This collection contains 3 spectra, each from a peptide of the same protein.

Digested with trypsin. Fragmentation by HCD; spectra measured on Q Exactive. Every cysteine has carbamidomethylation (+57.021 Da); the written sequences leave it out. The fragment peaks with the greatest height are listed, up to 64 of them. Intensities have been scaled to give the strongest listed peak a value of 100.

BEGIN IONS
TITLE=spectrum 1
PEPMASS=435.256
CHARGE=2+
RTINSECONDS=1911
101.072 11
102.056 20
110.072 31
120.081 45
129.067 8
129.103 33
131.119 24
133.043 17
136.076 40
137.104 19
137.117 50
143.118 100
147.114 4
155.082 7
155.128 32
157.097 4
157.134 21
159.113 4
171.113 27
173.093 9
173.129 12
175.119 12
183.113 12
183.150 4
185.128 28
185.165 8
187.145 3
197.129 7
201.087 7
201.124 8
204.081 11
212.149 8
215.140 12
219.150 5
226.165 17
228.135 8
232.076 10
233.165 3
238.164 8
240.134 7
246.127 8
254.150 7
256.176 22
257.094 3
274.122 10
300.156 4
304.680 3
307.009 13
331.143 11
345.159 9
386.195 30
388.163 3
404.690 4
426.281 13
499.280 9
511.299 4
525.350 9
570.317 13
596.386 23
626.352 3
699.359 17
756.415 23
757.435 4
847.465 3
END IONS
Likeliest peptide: ICAVGITK(+8)
How sure: 99%
Interpreted peaks:
y1-H2O 137.117
y1 155.128
y6 596.386
y7 756.415
y2 256.176
C(cam) immonium 133.043
y4 426.281
b2 274.122
b3 345.159
y5 525.350
y2-H2O 238.164
a2 246.127

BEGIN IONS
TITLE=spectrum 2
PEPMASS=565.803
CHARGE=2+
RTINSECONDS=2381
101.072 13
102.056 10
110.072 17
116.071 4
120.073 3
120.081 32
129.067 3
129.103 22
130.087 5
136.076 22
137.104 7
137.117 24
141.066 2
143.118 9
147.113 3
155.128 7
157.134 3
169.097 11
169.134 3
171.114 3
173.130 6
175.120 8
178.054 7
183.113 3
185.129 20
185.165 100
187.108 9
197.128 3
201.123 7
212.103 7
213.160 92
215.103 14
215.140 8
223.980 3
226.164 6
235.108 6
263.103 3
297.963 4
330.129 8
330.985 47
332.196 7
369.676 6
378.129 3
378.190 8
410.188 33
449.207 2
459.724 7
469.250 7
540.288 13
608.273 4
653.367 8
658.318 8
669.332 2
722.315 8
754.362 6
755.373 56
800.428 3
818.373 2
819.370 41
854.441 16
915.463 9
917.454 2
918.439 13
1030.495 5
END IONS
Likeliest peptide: VIVPNM(ox)EFR(+10)
How sure: 99%
Interpreted peaks:
a2 185.165
b2 213.160
y6-CH4SO 755.373
y6 819.370
y6^2 410.188
F immonium 120.081
y1 185.129
y7-CH4SO 854.441
y7 918.439
E immonium 102.056
y5 722.315
y6-CH4SO^2 378.190
y5-CH4SO 658.318
int PN 212.103
y2 332.196
y7^2 459.724
y4 608.273
int VP-CO 169.134
int VP 197.128

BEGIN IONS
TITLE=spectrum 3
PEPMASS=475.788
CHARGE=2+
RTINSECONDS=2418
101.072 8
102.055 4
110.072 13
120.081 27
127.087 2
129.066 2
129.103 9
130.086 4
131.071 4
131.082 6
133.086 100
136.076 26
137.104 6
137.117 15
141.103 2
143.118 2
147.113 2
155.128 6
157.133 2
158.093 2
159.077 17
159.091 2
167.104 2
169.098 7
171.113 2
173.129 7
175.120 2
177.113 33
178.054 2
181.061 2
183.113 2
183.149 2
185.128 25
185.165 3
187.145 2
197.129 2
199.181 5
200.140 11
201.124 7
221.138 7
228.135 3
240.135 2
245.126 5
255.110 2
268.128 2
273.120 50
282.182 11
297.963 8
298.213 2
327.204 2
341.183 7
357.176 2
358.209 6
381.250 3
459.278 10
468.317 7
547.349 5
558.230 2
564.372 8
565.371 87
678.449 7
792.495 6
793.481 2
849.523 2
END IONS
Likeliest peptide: TGNIPALVR(+10)
How sure: 99%
Interpreted peaks:
y5 565.371
b3 273.120
y1 185.128
b2 159.077
int IPA 282.182
y4 468.317
y6 678.449
y7 792.495
a2 131.082
a3 245.126
int PALV 381.250
b3-H2O 255.110
y8 849.523

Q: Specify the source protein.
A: Exportin-2 (CSE1L, P55060, Homo sapiens).

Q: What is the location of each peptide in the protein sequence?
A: VIVPNMEFR (347-355), TGNIPALVR (698-706), ICAVGITK (841-848).

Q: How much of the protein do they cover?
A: Coverage: 26 of 971 residues, 3%.